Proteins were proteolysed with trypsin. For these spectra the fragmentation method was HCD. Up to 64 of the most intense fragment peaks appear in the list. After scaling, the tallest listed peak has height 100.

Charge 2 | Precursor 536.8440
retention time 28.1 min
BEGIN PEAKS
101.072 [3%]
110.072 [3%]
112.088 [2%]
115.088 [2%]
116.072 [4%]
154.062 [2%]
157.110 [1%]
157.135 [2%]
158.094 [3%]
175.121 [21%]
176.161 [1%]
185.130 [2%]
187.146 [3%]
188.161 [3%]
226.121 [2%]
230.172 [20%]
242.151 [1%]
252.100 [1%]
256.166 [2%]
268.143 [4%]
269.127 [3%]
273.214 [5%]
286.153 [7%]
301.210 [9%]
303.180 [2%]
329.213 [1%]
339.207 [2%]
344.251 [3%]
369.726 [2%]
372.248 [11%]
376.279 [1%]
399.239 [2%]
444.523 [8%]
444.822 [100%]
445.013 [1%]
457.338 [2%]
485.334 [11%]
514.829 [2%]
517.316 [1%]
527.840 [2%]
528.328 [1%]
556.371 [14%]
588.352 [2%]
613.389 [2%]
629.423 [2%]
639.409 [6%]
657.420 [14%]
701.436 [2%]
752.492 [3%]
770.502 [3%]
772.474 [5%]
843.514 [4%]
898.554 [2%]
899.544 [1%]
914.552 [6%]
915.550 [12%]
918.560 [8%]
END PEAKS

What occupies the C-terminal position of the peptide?
Arginine [R].

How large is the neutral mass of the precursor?
1071.673 Da. Working: subtract the proton mass 1.00728 from the m/z, then multiply by 2.

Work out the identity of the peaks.
175.121 → y1
303.180 → y2
517.316 → y4
588.352 → y5
701.436 → y6
772.474 → y7
301.210 → b1
372.248 → b2
485.334 → b3
556.371 → b4
657.420 → b5
770.502 → b6
157.110 → y1-H2O
158.094 → y1-NH3
286.153 → y2-NH3
399.239 → y3-NH3
639.409 → b5-H2O
752.492 → b6-H2O
273.214 → a1
344.251 → a2
457.338 → a3
629.423 → a5
527.840 → parent-H2O++
528.328 → parent-NH3++
256.166 → int. ALA
101.072 → Imm-Q
112.088 → Imm-R-NH3
230.172 → intact tag

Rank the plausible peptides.
(+229.16)-AALATIQR
Confidence in the match: near certain, 99%